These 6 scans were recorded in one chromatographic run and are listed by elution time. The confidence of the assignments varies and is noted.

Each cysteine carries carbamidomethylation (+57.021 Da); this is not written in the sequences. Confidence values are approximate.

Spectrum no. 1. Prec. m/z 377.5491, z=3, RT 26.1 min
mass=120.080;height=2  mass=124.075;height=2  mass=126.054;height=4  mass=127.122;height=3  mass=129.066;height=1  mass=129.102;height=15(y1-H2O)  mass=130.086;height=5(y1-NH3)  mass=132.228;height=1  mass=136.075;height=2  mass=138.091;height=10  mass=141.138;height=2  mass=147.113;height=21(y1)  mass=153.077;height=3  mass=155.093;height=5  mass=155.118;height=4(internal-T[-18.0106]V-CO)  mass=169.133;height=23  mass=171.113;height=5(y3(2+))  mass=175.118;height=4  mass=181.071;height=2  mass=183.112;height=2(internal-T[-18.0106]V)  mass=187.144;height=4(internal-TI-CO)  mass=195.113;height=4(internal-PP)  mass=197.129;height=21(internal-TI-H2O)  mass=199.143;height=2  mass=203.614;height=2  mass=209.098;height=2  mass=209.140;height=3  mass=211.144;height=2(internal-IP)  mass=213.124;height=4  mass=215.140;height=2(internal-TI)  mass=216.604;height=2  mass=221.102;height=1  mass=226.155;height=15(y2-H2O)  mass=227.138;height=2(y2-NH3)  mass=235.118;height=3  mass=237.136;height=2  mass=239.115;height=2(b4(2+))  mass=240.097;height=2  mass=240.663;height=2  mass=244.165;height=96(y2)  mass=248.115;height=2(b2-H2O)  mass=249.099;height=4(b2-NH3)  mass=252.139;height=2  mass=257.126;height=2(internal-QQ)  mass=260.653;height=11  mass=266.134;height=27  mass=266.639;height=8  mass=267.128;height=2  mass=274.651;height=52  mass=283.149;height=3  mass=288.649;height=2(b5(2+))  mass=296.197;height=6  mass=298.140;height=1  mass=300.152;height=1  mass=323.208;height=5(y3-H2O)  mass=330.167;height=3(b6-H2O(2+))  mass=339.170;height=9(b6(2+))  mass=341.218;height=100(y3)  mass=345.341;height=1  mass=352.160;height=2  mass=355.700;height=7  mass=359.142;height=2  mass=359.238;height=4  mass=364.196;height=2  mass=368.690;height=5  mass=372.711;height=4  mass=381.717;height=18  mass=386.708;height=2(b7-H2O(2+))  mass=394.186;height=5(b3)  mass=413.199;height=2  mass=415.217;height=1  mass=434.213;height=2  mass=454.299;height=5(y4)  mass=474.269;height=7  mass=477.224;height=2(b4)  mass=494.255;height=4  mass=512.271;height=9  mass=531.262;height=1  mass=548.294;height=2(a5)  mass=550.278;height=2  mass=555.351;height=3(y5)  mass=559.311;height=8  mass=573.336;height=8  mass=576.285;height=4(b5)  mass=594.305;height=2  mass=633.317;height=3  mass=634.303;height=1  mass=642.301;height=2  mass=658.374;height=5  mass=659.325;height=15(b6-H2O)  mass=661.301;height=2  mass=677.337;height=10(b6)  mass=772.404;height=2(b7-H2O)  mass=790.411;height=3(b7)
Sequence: HQQT[-18.0106]VTIPPK, highly likely
Precursor mass error: +1.0 ppm
Source protein: Complement C3 (C3, P01024)
Precursor neutral mass: 1129.625 Da

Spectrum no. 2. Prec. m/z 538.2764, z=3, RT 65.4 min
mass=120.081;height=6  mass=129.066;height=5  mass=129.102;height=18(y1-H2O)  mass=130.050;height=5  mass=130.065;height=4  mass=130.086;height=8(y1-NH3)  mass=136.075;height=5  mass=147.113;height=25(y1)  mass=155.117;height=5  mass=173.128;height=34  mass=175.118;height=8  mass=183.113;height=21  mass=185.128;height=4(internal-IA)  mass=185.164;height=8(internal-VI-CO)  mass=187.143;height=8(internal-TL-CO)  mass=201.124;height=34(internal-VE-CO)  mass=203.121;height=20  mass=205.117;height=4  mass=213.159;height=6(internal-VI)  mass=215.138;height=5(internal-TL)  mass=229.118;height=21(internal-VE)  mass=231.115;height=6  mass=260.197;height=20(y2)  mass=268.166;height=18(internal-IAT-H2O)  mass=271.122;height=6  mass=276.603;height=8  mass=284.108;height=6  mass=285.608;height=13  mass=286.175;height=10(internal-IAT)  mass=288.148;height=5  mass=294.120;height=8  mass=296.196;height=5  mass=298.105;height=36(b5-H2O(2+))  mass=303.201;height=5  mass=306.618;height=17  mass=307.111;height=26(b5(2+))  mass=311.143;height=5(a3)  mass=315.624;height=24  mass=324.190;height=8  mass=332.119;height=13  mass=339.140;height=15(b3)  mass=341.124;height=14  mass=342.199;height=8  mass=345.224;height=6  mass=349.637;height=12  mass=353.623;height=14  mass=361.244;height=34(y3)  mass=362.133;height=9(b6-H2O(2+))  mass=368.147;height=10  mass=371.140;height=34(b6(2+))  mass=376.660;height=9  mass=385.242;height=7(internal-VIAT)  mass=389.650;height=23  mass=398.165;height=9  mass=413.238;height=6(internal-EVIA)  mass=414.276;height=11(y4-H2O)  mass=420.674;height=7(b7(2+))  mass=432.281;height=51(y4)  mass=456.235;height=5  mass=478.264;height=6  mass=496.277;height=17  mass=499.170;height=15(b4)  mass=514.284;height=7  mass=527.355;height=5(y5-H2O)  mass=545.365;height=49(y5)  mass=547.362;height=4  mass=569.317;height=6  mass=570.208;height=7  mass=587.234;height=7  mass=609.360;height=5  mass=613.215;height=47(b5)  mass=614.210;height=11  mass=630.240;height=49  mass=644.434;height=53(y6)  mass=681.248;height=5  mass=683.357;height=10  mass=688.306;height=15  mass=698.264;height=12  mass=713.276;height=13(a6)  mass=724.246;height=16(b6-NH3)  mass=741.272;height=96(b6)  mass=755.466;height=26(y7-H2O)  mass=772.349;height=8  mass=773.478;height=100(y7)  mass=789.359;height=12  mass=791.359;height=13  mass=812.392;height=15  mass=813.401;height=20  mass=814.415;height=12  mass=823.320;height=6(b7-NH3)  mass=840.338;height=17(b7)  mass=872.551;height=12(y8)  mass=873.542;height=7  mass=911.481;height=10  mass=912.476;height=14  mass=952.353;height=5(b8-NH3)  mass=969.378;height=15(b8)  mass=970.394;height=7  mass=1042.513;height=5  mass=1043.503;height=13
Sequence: [+43.0058]-GTHCNQVEVIATLK, more likely than not
Precursor neutral mass: 1611.807 Da

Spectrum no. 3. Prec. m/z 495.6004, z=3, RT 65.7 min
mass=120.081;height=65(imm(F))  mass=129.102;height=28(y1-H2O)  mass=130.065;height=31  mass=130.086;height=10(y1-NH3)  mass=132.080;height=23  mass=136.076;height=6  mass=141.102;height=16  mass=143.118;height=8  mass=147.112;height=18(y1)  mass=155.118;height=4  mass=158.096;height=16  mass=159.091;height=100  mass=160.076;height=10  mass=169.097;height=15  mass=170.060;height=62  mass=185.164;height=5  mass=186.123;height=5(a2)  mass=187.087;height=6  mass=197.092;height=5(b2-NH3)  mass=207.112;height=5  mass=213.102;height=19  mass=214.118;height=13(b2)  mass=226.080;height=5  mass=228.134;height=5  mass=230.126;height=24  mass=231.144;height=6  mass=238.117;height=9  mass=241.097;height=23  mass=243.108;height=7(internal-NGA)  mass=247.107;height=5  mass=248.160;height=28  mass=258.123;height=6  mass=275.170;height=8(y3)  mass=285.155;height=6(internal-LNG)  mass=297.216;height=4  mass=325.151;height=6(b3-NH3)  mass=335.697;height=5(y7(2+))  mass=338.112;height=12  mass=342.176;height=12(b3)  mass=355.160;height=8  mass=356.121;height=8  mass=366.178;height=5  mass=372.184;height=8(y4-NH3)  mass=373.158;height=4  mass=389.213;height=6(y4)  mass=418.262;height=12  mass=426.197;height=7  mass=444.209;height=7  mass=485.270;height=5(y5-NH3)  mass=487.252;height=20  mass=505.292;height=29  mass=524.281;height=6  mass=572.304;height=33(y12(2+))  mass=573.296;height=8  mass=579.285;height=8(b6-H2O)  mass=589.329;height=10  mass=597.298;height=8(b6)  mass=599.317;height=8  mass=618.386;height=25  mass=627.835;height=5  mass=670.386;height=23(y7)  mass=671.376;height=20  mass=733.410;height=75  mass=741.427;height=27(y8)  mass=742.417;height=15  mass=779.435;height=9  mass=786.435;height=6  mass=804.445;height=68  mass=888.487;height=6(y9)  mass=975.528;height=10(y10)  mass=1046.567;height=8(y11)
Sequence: VNQPASFAVS[-18.0106]LNGAK, about even
Precursor neutral mass: 1483.779 Da

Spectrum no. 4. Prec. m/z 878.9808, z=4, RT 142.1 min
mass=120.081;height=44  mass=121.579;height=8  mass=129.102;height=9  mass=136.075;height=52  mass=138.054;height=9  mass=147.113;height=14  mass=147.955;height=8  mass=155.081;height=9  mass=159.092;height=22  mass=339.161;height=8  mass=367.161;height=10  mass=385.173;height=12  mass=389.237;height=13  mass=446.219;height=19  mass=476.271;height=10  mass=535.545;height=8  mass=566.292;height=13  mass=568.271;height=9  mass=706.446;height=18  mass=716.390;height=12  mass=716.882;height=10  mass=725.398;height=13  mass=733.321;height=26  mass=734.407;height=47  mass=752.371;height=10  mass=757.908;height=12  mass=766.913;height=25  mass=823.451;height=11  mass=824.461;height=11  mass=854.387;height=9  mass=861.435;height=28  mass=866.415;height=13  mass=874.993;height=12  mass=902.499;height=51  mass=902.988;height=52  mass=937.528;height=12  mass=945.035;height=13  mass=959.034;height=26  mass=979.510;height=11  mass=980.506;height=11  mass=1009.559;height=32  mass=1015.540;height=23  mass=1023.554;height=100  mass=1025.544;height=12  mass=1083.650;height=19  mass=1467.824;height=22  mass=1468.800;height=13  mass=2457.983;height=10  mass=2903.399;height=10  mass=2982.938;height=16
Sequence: not identified
Precursor neutral mass: 3511.894 Da

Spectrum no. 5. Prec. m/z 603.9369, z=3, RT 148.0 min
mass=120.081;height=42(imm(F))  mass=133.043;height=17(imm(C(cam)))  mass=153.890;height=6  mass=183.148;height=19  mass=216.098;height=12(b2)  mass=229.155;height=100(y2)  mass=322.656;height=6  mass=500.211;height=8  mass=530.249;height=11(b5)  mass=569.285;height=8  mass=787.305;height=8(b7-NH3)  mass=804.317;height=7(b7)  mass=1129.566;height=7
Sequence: TNTNVNCPIECFMPL, highly likely
Precursor mass error: -0.4 ppm
Source protein: Fibronectin (FN1, P02751)
Precursor neutral mass: 1808.789 Da

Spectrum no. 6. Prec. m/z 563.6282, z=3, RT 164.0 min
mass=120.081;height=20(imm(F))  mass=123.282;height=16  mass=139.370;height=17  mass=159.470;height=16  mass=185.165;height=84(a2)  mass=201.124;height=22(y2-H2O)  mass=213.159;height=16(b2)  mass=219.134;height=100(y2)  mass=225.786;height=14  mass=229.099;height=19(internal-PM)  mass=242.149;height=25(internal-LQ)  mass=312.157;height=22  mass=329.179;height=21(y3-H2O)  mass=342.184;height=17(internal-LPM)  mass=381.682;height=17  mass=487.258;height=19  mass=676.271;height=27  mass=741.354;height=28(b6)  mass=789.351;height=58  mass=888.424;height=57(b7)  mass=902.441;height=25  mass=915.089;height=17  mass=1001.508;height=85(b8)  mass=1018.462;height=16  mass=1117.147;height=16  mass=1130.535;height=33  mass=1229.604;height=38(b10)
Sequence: VLDFEHFLPMLQTV, highly likely
Precursor mass error: -0.9 ppm
Source protein: Myosin light polypeptide 6 (MYL6, P60660)
Precursor neutral mass: 1687.863 Da

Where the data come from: Origin (species): Homo sapiens. Sample details: material: L-PRF conditioned medium; extract: conditioned medium, 3 kDa ultrafiltration. The proteins had been digested by trypsin. Instrument: LTQ Orbitrap Elite (fragmentation by HCD).